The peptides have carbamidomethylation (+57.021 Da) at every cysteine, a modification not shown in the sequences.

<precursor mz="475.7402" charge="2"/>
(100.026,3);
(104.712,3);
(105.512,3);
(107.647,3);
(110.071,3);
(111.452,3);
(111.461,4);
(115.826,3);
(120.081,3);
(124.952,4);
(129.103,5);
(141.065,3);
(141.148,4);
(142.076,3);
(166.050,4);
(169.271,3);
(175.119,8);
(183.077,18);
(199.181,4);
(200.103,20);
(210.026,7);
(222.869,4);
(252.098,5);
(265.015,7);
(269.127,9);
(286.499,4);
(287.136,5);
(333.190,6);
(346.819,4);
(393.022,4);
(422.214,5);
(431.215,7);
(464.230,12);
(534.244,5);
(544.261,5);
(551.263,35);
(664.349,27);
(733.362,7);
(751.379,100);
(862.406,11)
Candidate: AQSLSMGTR (99%)
Modified residues: none; Explained intensity: 70%; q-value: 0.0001; Species: Homo sapiens; Precursor neutral mass: 949.466 Da
Assigned peaks:
(100.026,3) (unassigned);
(104.712,3) (unassigned);
(105.512,3) (unassigned);
(107.647,3) (unassigned);
(110.071,3) (unassigned);
(111.452,3) (unassigned);
(111.461,4) (unassigned);
(115.826,3) (unassigned);
(120.081,3) (unassigned);
(124.952,4) (unassigned);
(129.103,5) (unassigned);
(141.065,3) (unassigned);
(141.148,4) (unassigned);
(142.076,3) (unassigned);
(166.050,4) (unassigned);
(169.271,3) (unassigned);
(175.119,8) (y1);
(183.077,18) (b2-NH3);
(199.181,4) (unassigned);
(200.103,20) (b2);
(210.026,7) (unassigned);
(222.869,4) (unassigned);
(252.098,5) (unassigned);
(265.015,7) (unassigned);
(269.127,9) (b3-H2O);
(286.499,4) (unassigned);
(287.136,5) (b3);
(333.190,6) (y3);
(346.819,4) (unassigned);
(393.022,4) (unassigned);
(422.214,5) (unassigned);
(431.215,7) (y8-H2O^2+);
(464.230,12) (y4);
(534.244,5) (unassigned);
(544.261,5) (unassigned);
(551.263,35) (y5);
(664.349,27) (y6);
(733.362,7) (y7-H2O);
(751.379,100) (y7);
(862.406,11) (y8-NH3)

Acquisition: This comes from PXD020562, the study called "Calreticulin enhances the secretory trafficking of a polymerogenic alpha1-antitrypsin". The sample was taken from Homo sapiens. Experimental condition: strain: Huh7.5; material: hepatoma cells; treatment: transfected with eYFP-ATZ; extract: GFP-Trap pull-down of eYFP-ATZ. Enzyme used for proteolysis: trypsin. Dissociation method: HCD.